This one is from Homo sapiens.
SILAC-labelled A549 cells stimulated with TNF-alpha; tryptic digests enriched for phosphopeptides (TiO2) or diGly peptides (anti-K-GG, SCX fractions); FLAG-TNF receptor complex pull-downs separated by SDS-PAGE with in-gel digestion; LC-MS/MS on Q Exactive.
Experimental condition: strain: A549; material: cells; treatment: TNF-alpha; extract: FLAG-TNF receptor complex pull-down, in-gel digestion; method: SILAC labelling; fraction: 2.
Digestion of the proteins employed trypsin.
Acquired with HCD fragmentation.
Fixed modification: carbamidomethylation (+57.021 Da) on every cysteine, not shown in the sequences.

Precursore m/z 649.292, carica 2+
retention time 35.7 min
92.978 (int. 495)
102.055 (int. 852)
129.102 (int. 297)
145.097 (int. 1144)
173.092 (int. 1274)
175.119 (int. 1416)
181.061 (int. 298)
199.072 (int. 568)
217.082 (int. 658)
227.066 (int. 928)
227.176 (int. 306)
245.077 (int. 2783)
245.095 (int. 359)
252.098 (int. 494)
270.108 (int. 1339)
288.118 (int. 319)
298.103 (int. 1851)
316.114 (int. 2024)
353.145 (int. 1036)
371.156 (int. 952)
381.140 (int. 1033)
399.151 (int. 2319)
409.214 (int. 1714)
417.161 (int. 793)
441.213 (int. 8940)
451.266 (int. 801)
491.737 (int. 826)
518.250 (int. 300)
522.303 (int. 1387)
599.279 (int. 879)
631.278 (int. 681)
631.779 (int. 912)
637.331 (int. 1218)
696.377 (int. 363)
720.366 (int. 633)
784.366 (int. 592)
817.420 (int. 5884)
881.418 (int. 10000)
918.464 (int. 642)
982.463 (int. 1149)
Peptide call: EDATPM[Oxidation]DAYLR
Estimated probability: 99%
PTMs: oxidation on M6; Backbone bonds with an ion: 8 of 10; Organism: Homo sapiens; Order taken from the database: E1-D2, Y9-L10
Fragment assignments:
ion	m/z
a1+	102.055
AT-CO internal	145.097
AT internal	173.092
y1+	175.119
a2+	217.082
b2-H2O+	227.066
b2+	245.077
PM[Oxidation] internal	245.095
a3+	288.118
b3-H2O+	298.103
b3+	316.114
b4-H2O+	399.151
y7-CH4SO++	409.214
b4+	417.161
y7++	441.213
y3+	451.266
y8++	491.737
y9-H2O++	518.250
y4+	522.303
y5+	637.331
y6-CH4SO+	720.366
y6+	784.366
y7-CH4SO+	817.420
y7+	881.418
y8-CH4SO+	918.464
y8+	982.463